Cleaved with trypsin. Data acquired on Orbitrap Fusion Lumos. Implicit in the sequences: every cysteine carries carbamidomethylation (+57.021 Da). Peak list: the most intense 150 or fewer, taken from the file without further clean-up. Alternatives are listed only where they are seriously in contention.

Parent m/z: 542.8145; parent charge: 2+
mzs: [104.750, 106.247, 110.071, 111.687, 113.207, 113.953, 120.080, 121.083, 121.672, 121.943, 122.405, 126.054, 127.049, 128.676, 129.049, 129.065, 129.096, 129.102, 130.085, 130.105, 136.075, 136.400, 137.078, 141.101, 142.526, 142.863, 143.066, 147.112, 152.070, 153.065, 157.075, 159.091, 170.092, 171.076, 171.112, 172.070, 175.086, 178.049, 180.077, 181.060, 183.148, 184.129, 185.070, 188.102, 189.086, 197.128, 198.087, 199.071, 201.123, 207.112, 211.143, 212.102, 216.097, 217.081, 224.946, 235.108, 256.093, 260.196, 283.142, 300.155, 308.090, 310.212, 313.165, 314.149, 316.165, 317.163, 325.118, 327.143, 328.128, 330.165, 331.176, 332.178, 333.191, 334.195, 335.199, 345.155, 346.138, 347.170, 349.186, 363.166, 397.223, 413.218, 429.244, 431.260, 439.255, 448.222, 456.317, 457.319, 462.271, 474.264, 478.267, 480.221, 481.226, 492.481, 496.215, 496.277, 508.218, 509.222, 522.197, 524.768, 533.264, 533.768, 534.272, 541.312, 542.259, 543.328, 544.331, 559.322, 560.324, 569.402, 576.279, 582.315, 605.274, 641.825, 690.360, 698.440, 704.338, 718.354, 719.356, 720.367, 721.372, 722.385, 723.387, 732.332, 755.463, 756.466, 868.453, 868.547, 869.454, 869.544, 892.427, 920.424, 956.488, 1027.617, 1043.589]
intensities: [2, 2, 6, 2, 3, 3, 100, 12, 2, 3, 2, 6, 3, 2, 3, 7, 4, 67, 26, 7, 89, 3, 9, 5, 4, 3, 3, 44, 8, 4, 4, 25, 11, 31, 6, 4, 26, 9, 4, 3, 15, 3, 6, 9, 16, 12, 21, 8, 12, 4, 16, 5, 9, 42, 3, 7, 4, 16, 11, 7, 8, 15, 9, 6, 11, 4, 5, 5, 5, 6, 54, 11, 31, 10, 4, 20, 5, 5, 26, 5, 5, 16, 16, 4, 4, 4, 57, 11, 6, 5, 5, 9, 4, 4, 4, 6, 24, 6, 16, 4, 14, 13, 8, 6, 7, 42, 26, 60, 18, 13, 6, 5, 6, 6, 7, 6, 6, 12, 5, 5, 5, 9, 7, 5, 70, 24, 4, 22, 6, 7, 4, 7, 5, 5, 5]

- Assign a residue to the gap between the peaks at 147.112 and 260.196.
  A difference of 113.084 is observed; it matches leucine or isoleucine (L/I), residue mass 113.084.

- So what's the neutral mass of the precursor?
  From (m/z − 1.00728) × 2 we get 1083.614 Da.

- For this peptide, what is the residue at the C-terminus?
  K, that is, lysine.

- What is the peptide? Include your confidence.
  - TDIGEIPVLK: 99%

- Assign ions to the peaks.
  y1 +K 147.11, y2 +L 260.20, y4 +PV 456.32, y5 +I 569.40, y6 +E 698.44, y7 +G 755.46, y8 +I 868.55, b2 +TD 217.08, b3 +I 330.17, y1-18 129.10, y1-17 130.09, b2-18 199.07, a2 189.09, IGE internal 300.16, IPV internal 310.21, EIPV internal 439.26, y1-18 M+1 130.11, y4 M+1 457.32, y7 M+1 756.47, y8 M+1 869.54